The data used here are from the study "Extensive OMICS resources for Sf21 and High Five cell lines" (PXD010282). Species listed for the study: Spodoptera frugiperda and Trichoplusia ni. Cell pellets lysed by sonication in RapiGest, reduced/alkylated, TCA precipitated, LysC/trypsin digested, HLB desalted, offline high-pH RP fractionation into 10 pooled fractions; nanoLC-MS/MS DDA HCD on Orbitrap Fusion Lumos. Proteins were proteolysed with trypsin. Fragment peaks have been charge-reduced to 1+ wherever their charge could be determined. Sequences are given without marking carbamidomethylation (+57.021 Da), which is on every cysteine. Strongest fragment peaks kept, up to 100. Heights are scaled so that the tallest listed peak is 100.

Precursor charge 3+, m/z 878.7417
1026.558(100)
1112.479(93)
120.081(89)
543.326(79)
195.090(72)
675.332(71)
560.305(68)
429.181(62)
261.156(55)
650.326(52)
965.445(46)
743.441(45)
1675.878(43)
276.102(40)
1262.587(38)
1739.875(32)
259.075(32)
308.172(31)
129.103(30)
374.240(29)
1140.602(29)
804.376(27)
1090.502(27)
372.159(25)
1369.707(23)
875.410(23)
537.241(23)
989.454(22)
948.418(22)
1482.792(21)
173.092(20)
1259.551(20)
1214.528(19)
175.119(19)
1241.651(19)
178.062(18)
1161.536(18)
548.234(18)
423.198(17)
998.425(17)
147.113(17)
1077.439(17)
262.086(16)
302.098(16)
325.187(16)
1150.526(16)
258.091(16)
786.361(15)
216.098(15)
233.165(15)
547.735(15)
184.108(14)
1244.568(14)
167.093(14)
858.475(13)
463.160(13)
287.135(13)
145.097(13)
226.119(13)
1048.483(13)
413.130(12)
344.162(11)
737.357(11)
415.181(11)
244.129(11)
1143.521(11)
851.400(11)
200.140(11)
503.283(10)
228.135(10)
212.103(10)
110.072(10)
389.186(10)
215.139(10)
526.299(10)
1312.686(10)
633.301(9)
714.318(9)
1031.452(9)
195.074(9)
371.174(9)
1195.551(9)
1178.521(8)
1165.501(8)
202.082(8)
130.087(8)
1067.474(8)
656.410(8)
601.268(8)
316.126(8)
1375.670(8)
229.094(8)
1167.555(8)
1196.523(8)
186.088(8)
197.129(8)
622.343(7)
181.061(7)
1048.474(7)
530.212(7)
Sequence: GHLDNISNNM[Oxidation]FITATNAEN[Deamidated]GELNK - 0.99
Molecular formula: C109H172N32O42S
Monoisotopic mass: 2633.2028 Da
Mass error: +0.2 ppm
Share of listed intensity explained: 59%
Precursor neutral mass: 2633.203 Da
Residues the ladder does not order: G1-H2
Fragment matches: imm. H (110.072), imm. F (120.081), y1-H2O (129.103), y1-NH3 (130.087), internal TA-CO (145.097), y1 (147.113), a2 (167.093), internal TA (173.092), internal NA (186.088), b2 (195.090), internal IT-H2O (197.129), internal NI-CO (200.140), internal SN (202.082), b4++ (212.103), internal IT (215.139), internal TN (216.098), internal NI (228.135), internal NN (229.094), y2-NH3 (244.129), y2 (261.156), internal NM[Oxidation] (262.086), internal ATN (287.135), internal EN[Deamidated]G (302.098), b3 (308.172), internal SNN (316.126), y3 (374.240), internal N[Deamidated]GEL (415.181), b4 (423.198), internal SNNM[Oxidation] (463.160), y4 (503.283), b5 (537.241), b10-H2O++ (547.735), b10-NH3++ (548.234), y5 (560.305), b6-NH3 (633.301), b6 (650.326), y6 (675.332), b7 (737.357), y7-H2O (786.361), y7 (804.376), b8 (851.400), y8 (875.410), b9-NH3 (948.418), b9 (965.445), y9 (989.454), b10-CH4SO (1048.483), y10 (1090.502), b10 (1112.479), y11-H2O (1143.521), y11 (1161.536), b22-H2O++ (1178.521), b11-CH4SO (1195.551), b23++ (1244.568), b11 (1259.551), y12 (1262.587), y13 (1375.670)